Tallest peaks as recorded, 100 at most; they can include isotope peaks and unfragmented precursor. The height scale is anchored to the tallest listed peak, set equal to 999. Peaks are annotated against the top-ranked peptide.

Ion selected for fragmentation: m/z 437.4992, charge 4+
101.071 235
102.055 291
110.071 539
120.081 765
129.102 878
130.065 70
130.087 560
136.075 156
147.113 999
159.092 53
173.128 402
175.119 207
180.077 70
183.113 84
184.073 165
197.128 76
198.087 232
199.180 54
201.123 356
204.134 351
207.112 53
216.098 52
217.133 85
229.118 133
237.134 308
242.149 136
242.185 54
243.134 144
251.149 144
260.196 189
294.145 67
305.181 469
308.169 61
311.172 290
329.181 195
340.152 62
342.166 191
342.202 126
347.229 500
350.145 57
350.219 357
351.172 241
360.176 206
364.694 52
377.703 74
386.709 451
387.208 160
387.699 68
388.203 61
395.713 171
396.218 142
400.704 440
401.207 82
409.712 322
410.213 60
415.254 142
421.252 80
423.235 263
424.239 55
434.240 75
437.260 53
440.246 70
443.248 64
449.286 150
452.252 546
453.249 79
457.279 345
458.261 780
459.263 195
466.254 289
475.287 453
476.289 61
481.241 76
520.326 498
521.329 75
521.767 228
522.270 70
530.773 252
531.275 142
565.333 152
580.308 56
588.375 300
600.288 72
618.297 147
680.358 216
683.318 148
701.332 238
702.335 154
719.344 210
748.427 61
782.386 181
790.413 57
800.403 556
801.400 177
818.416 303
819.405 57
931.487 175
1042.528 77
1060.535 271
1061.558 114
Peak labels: 101.071 -> immonium Q | 102.055 -> a1 | 110.071 -> immonium H | 129.102 -> y1-H2O | 130.087 -> y1-NH3 | 147.113 -> y1 | 173.128 -> TV-CO internal | 183.113 -> TV-H2O internal | 198.087 -> QS-H2O internal | 201.123 -> TV internal | 216.098 -> QS internal | 229.118 -> EV internal | 242.149 -> LQ internal | 242.185 -> y2-H2O | 243.134 -> IE internal | 251.149 -> HL internal | 260.196 -> y2 | 311.172 -> b8³⁺ | 329.181 -> LQS internal | 342.202 -> VIE internal | 347.229 -> y3 | 350.145 -> b3-H2O | 351.172 -> b6-H2O²⁺ | 360.176 -> b6²⁺ | 400.704 -> b7-H2O²⁺ | 401.207 -> b7-H2O²⁺ 13C | 409.712 -> b7²⁺ | 410.213 -> b7²⁺ 13C | 443.248 -> TVIE internal | 457.279 -> y4-H2O | 458.261 -> y4-NH3 | 459.263 -> y4-NH3 13C | 466.254 -> b8²⁺ | 475.287 -> y4 | 476.289 -> y4 13C | 481.241 -> b4 | 521.767 -> b9-H2O²⁺ | 522.270 -> b9-H2O²⁺ 13C | 530.773 -> b9²⁺ | 531.275 -> b9²⁺ 13C | 580.308 -> b10²⁺ | 588.375 -> y5 | 600.288 -> b5-H2O | 618.297 -> b5 | 701.332 -> b6-H2O | 702.335 -> b6-H2O 13C | 719.344 -> b6 | 800.403 -> b7-H2O | 801.400 -> b7-H2O 13C | 818.416 -> b7 | 931.487 -> b8 | 1042.528 -> b9-H2O | 1060.535 -> b9
Peptide candidates:
- ETHLHTVIEVLQSIK - 0.99
Cleavages seen: 11 of 14 | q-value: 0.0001 | Protein: Actin-related protein 2/3 complex subunit 5 (NCU03438, Q1K5B4) | Residues: 86-100 | Protein's organism: Neurospora crassa | Precursor neutral mass: 1745.968 Da | Stretches of unproven order: E1-L4

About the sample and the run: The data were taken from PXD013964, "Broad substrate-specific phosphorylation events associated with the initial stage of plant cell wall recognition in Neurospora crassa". The material is from Neurospora crassa. Peptides were generated by digestion with trypsin. Recorded on Q Exactive.